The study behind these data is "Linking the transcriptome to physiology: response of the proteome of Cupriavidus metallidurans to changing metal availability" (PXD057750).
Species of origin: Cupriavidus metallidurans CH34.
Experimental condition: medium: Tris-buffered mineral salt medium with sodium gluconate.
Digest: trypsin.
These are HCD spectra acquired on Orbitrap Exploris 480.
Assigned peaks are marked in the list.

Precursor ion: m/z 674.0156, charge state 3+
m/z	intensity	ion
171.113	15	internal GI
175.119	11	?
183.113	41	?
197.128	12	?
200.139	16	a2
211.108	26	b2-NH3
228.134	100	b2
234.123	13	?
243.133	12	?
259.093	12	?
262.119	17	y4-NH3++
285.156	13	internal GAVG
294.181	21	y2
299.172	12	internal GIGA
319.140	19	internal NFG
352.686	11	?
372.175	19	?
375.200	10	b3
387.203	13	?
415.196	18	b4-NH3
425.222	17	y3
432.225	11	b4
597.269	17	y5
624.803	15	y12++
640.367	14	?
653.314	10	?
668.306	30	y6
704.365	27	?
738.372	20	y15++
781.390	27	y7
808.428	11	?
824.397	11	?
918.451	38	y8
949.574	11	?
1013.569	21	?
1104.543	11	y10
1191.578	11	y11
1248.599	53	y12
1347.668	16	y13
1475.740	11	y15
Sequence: LNFGIGAVGSSVHLAGDMFK
Estimated confidence: very strong, 99%
Elemental formula: C91H142N24O26S
Theoretical neutral mass: 2019.0248 Da
Precursor error: +0.1 ppm
Share of listed intensity explained: 69%
Cleavages seen: 14 of 19
From protein: Extra-cytoplasmic solute receptor (bug, Q1LAU8)
Location: 177-196
Protein's organism: Cupriavidus metallidurans
Neutral mass: 2019.025 Da